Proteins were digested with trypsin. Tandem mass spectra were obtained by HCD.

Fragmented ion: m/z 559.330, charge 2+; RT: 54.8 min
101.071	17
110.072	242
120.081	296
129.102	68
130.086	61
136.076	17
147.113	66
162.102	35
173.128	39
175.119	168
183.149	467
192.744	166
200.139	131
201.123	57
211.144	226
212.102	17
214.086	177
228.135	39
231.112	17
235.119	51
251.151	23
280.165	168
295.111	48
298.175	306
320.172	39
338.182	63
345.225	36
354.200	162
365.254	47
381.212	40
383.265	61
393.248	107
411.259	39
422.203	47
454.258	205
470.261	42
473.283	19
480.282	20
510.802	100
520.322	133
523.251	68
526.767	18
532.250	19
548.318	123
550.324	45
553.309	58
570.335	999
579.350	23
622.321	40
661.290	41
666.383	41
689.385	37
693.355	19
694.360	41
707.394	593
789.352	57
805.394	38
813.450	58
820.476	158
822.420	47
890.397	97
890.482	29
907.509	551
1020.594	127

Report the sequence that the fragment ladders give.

Neutral mass 1116.645 Da (precursor m/z 559.330, 2+).

The y ladder begins at 19.018 (water plus a proton) and is read from the C-terminus:
y1 175.119: +156.101 = R
y3 345.225: +170.106 = maybe A + V, or G + L/I; order not shown
y4 473.283: +128.058 = Q
y5 570.335: +97.052 = P
y6 707.394: +137.059 = H
y7 820.476: +113.082 = L/I
y8 907.509: +87.033 = S
y9 1020.594: +113.085 = L/I
Final y -> MH+: 97.06 = P

We read the b series from the N-terminus, starting from a proton (1.007):
b2 211.144: +210.137 = maybe L/I + P; order not shown
b3 298.175: +87.031 = S
b4 411.259: +113.084 = L/I
b5 548.318: +137.059 = H

That gives PLSLHPQ<170.106>R; these steps do not settle the rest. Read L as L or I.

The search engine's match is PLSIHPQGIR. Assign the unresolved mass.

- GI: calculated 170.106, observed 170.106
Calculated mass 1116.640 Da; observed 1116.645 Da.

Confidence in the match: very likely
Fragment ions:
mz,ion
570.335,y5
707.394,y6
907.509,y8
183.149,a2
298.175,b3
110.072,immonium H
211.144,b2
454.258,y8(2+)
175.119,y1
280.165,b3-18
354.200,y6(2+)
820.476,y7
520.322,a5
1020.594,y9
548.318,b5
393.248,b4-18
510.802,y9(2+)
338.182,int SIH
383.265,a4
553.309,y5-17
201.123,int LS
235.119,int HP
550.324,parent-18(2+)
320.172,int SIH-18
411.259,b4
173.128,int LS-28
345.225,y3
890.482,y8-17
251.151,int IH
473.283,y4
101.071,immonium Q